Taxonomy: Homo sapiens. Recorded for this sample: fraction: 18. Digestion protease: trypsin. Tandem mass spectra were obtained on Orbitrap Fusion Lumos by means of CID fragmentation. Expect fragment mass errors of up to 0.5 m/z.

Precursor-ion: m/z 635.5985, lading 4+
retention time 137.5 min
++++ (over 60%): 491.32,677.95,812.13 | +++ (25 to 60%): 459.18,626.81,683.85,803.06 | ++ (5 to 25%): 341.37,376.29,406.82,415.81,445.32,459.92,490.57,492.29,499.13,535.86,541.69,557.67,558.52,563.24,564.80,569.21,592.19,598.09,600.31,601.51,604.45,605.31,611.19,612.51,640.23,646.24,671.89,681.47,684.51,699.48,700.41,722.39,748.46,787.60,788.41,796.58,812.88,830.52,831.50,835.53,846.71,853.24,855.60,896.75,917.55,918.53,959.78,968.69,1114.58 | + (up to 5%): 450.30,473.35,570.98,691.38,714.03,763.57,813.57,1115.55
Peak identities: 376.29 (y1); 415.81 (b6++); 473.35 (y2-H2O); 491.32 (y2); 492.29 (y2 isotope); 604.45 (y3); 605.31 (y3 isotope); 612.51 (b4); 681.47 (b5-H2O); 691.38 (y4); 699.48 (b5); 700.41 (b5 isotope); 748.46 (y5); 763.57 (y12++); 787.60 (b13-H2O++); 796.58 (b13++); 803.06 (y13-H2O++); 812.13 (y13++); 830.52 (b6); 831.50 (b6 isotope); 835.53 (y6); 853.24 (b14++); 855.60 (y14++); 917.55 (b7); 918.53 (b7 isotope); 968.69 (b17++)
Proposed sequence: (tmt)-VVALSMSPVDDTFISGSLDK(tmt) (secure)
Formula: C107[13C]8H189N23[15N]2O36S | Error: -0.3 ppm | Cleavages seen: 12 of 19 | Species: Homo sapiens